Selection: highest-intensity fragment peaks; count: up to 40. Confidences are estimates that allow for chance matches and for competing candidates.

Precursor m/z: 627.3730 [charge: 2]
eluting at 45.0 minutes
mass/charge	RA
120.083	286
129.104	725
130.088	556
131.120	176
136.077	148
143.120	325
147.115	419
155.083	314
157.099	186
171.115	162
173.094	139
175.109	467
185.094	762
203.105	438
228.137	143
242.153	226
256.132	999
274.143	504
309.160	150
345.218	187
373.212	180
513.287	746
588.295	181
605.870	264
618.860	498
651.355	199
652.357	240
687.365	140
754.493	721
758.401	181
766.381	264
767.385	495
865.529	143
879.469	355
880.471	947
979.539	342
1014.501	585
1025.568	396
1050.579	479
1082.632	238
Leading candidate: [Carbamyl]-KAEQPVLNALK, 0.15; else K[Carbamyl]AEQPVLNALK, 0.15
The peaks do not settle the modification site.
Observed mass: 1252.731 Da
Interpreted peaks, assuming the first: 129.104 y1-H2O | 754.493 y7 | 130.088 y1-NH3 | 618.860 prec-NH3 2+ | 147.115 y1 | 1082.632 y10 | 865.529 y8-NH3

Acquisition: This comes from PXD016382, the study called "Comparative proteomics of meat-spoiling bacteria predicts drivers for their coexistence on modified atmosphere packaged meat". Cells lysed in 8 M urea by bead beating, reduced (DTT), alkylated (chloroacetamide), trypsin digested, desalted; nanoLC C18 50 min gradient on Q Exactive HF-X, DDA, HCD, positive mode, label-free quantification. Sample details: material: bacterial cells; medium: meat simulation medium; time: exponential growth phase. The digestion used trypsin. MS/MS on Q Exactive HF-X, fragmentation by HCD.